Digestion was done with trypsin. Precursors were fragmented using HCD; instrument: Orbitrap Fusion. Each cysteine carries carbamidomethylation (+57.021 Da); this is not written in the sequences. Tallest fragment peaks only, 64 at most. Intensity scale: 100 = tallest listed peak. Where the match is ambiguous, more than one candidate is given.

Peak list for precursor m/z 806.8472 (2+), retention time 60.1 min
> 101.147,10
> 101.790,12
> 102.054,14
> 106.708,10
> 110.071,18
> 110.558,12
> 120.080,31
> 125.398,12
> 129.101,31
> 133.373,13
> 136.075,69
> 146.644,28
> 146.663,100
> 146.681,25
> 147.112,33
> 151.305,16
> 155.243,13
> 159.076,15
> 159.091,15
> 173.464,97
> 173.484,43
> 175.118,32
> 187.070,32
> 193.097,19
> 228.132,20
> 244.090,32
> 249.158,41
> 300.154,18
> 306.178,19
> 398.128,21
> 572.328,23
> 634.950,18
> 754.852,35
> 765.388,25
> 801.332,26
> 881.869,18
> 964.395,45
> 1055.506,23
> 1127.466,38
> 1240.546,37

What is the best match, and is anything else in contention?
EGGELYYSDMYASK
Conf.: 0.99
Other candidates: none

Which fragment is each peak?
102.05 [a1]; 129.10 [y1-H2O]; 136.08 [immonium Y]; 147.11 [y1]; 159.08 [a2]; 187.07 [b2]; 244.09 [b3]; 300.15 [int. GEL]; 801.33 [y7]; 964.40 [y8]; 1127.47 [y9]; 1240.55 [y10]